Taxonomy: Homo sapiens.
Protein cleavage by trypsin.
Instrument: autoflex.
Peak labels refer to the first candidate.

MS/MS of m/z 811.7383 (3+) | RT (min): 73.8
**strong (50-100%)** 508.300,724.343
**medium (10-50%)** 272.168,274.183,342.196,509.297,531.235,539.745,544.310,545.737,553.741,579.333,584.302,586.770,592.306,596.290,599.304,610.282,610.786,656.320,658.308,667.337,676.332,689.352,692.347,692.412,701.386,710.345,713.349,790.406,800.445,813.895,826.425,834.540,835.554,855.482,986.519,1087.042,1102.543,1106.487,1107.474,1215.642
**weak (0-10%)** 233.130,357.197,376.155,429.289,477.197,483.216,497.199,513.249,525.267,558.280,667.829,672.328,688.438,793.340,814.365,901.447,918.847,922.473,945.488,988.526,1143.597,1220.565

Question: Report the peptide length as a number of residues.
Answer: Residue count: 20.

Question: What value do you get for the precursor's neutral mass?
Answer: Neutral mass: 2432.193 Da; formula: (m/z − 1.00728) × 3.

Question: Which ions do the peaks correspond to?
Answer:
274.18 y2 +VR
508.30 y4 +PH
579.33 y5 +A
692.41 y6 +L
855.48 y7 +Y
986.52 y8 +M
1087.04 y18(2+)
1143.60 y19(2+) +L
376.16 b3 +M[Oxidation]LD
497.20 b8(2+)
1106.49 b9 +L
553.74 b9(2+)
610.28 b10(2+) +L
724.34 b12(2+) +LD
599.30 y10-NH3(2+)
826.43 y14-H2O(2+)
658.31 b11-NH3(2+)
233.13 a2
790.41 p-CH4SO(3+)
610.79 b10(2+) iso1

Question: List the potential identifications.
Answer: M[Oxidation]LDEMKDNLLLDMYLAPHVR (0.98)

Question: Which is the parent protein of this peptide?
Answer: COP9 signalosome complex subunit 1 (GPS1, Q13098), residues 344 to 363.

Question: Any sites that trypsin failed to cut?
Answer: The sequence shows 1: after K6.

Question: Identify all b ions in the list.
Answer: b3, b8, b9, b10 and b12.

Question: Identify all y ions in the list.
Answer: y2, y4, y5, y6, y7, y8, y18 and y19.